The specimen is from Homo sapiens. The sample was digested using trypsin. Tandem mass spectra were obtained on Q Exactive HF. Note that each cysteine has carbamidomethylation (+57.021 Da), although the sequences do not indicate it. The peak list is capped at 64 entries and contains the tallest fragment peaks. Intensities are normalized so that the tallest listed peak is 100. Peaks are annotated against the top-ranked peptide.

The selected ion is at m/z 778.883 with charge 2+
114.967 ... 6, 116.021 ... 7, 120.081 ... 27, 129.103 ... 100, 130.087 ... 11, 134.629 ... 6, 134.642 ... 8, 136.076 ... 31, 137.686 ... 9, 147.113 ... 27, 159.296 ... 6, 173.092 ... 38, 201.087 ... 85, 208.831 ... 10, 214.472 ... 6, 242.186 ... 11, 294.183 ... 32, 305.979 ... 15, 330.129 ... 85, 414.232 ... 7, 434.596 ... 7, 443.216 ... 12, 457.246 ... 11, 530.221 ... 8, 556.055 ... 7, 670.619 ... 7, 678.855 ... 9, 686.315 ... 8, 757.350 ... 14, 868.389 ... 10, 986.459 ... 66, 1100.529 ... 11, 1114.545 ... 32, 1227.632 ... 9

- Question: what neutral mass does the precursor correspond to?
  The calculation (m/z − 1.00728) × 2 returns 1555.751 Da.

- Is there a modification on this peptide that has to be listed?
  No, nothing to report.

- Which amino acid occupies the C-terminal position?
  Lysine, written K.

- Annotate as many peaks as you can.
  imm F: 120.081
y1-H2O: 129.103
y1-NH3: 130.087
imm Y: 136.076
y1: 147.113
a2: 173.092
b2: 201.087
int. LK: 242.186
y2: 294.183
b3: 330.129
b4: 443.216
y3: 457.246
y11²⁺: 678.855
y5: 686.315
y6: 757.350
y7-NH3: 868.389
y8: 986.459
b10: 1100.529
y9: 1114.545
y10: 1227.632

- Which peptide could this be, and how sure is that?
  AEELKTQANDYFK
Estimated probability: 99%

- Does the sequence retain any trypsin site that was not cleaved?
  1 missed, following K5.

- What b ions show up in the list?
  b2, b3, b4 and b10.

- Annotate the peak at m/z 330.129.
  m/z 330.129 is b3: the first 3 residues (AEE), charge 1+.

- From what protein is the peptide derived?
  Serine/threonine-protein phosphatase 5 (PPP5C, P53041), residues 28 to 40.